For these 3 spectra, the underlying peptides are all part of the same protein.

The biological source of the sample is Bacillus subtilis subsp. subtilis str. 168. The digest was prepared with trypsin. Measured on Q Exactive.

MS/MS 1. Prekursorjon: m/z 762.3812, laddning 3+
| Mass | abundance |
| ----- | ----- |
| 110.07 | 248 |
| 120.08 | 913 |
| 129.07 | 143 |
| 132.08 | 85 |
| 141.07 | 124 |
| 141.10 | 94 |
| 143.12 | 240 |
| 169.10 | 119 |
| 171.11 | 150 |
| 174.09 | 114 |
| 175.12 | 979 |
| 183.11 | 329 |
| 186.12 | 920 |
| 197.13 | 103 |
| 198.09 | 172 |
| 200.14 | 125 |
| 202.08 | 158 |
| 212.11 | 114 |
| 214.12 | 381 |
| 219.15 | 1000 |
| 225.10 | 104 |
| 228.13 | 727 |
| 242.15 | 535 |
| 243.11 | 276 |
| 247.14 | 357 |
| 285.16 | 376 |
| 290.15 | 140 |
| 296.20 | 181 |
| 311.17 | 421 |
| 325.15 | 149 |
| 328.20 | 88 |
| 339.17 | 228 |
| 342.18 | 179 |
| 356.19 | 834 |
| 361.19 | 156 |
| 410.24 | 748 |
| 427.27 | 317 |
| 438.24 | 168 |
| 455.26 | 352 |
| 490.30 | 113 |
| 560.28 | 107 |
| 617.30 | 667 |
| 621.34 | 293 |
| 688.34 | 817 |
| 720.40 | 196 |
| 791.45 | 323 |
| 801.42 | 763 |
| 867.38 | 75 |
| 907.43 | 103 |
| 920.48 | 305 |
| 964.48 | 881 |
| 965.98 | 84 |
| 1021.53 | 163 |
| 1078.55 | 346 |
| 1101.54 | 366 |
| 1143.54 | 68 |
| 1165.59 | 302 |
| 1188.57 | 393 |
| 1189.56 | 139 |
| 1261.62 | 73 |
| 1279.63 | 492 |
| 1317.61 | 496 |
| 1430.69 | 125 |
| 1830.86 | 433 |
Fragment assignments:
110.07  immonium H
129.07  b2
143.12  int(GL-CO)
171.11  int(GL)
175.12  y1
186.12  int(NV-CO)
200.14  int(LN-CO)
214.12  int(NV)
225.10  int(SH)
228.13  int(LN)
242.15  b3
243.11  int(NQ)
285.16  int(GLN)
290.15  y2
328.20  a4
339.17  b4-NH3
356.19  b4
427.27  a5
438.24  b5-NH3
455.26  b5
560.28  y5
617.30  y6
688.34  y7
801.42  y8
907.43  y17-NH3²⁺
964.48  y9
1101.54  y10
1188.57  y11
1317.61  y12
1430.69  y13
1830.86  y17
Possible identities:
1. AGLNVGTNQLESHYLAGGNVDR (high)

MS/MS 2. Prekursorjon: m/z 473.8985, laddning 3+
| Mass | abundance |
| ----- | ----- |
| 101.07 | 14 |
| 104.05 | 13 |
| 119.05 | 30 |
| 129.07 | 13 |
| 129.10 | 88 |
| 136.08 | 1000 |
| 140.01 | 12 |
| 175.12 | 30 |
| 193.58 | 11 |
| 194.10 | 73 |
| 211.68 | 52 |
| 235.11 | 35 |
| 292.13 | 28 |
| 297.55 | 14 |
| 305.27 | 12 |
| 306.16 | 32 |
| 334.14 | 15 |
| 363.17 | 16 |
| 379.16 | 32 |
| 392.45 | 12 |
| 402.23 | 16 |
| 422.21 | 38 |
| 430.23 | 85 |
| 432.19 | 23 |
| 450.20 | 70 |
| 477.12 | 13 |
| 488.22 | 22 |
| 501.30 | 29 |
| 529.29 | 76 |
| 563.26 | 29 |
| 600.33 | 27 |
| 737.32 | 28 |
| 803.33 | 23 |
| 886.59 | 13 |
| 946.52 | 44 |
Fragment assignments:
101.07  immonium Q
104.05  immonium M
175.12  y1
306.16  y2
402.23  a4
430.23  b4
501.30  a5
529.29  b5
563.26  y4
600.33  b6
803.33  y6-NH3
Possible identities:
1. RAMAVAQEQEMR (high)

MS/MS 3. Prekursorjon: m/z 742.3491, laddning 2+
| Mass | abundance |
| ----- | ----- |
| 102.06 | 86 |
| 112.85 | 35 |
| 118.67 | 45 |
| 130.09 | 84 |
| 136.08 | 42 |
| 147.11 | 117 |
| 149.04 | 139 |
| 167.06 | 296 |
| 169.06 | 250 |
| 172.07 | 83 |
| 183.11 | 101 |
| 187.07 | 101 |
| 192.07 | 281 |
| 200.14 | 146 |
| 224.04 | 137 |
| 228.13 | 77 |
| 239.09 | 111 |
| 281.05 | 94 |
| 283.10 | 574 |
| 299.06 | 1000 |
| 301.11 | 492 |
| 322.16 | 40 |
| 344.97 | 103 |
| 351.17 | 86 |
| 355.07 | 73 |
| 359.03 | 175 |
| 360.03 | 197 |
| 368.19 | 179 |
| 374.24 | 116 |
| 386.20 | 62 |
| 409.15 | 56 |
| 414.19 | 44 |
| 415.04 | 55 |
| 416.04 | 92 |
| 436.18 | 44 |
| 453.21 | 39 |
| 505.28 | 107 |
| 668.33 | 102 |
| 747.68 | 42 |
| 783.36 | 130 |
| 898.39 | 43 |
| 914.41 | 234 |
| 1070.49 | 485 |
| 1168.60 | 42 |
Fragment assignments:
102.06  a1
130.09  y1-NH3
136.08  immonium Y
147.11  y1
169.06  b2-H2O
172.07  int(GN)
187.07  b2
200.14  int(NI-CO)
228.13  int(NI)
283.10  b3-H2O
301.11  b3
374.24  y3
386.20  a4
409.15  int(YMN)
414.19  b4
453.21  b5-H2O
505.28  y4
668.33  y5
783.36  y6
914.41  y7
1070.49  y9
Possible identities:
1. EGNIGVMDYMNIK (high)

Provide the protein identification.
Flotillin-like protein FloA (floA, P54466).

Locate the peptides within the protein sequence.
AGLNVGTNQLESHYLAGGNVDR (69-90), RAMAVAQEQEMR (255-266), EGNIGVMDYMNIK (293-305).

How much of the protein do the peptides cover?
47 of its 331 residues (14%).